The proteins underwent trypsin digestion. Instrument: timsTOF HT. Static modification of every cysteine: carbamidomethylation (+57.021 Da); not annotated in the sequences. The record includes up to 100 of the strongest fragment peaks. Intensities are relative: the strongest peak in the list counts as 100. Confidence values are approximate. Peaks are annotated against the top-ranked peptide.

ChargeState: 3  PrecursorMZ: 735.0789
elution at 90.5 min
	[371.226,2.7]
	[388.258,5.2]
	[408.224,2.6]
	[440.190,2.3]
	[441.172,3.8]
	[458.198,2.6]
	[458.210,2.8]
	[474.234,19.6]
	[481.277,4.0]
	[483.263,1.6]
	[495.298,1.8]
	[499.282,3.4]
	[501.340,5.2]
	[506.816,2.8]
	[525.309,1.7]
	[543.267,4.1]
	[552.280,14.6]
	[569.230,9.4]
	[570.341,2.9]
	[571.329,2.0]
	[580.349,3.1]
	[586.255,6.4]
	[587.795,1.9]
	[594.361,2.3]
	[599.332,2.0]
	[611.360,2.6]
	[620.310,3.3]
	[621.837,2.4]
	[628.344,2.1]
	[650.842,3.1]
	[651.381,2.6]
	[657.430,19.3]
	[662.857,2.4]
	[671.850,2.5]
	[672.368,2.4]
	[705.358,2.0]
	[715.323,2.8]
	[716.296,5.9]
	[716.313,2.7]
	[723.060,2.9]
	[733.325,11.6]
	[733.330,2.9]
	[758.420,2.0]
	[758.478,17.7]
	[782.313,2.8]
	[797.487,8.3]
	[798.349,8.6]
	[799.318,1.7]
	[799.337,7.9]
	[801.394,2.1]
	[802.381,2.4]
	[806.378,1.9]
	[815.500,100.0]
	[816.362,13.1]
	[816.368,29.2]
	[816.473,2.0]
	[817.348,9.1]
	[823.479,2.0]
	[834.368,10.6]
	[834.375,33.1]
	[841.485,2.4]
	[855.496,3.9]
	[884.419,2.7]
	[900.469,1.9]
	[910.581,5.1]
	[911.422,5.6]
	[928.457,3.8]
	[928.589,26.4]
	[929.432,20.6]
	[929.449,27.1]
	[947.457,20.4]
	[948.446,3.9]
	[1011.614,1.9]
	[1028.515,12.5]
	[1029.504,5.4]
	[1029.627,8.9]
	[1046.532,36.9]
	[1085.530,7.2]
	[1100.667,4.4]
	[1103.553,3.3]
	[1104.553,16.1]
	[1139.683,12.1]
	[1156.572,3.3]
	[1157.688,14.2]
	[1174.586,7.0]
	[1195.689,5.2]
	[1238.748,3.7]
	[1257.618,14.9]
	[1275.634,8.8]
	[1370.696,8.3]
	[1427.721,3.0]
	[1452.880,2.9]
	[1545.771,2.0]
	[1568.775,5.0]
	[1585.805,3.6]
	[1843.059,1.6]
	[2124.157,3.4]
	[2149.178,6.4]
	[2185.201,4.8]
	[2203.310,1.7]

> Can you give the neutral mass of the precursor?
2202.215 Da. Working: subtract the proton mass 1.00728 from the m/z, then multiply by 3.

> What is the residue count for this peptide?
Its length is 22 residues.

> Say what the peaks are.
815.50 y9 | 1046.53 b9 | 834.38 b7 | 929.45 b8-H2O | 928.59 y10 | 947.46 b8 | 657.43 y7 | 758.48 y8 | 1257.62 b12-H2O | 1157.69 y13 | 816.36 b7-H2O | 1028.52 b9-H2O | 1139.68 y13-H2O | 733.33 b6 | 569.23 b5-NH3 | 817.35 b7-NH3 | 1029.63 y11 | 1275.63 b12 | 797.49 y9-H2O | 1370.70 b13-H2O | 1085.53 b10-H2O | 1174.59 b11 | 586.26 b5 | 716.30 b6-NH3 | 1029.50 b9-NH3 | 501.34 y5 | 388.26 y4 | 910.58 y10-H2O | 1100.67 y12 | 441.17 b4-NH3 | 1238.75 y14-H2O | 1585.81 b16-H2O | 1103.55 b10 | 1156.57 b11-H2O | 1427.72 b14-H2O | 1452.88 y16-H2O | 570.34 y13-H2O^2+ | 715.32 b6-H2O | 371.23 y4-NH3 | 458.20 b4 | 440.19 b4-H2O | 1011.61 y11-H2O | 806.38 a7

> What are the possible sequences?
QNTNQFTLVGATIGTGVLAVAK
Posterior probability: 0.99
Alternative assignments: none close

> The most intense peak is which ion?
m/z 815.500: y9, the last 9 residues (GTGVLAVAK), charge 1+.

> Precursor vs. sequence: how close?
The m/z should be 735.0742 in theory, so the error is +6.4 ppm.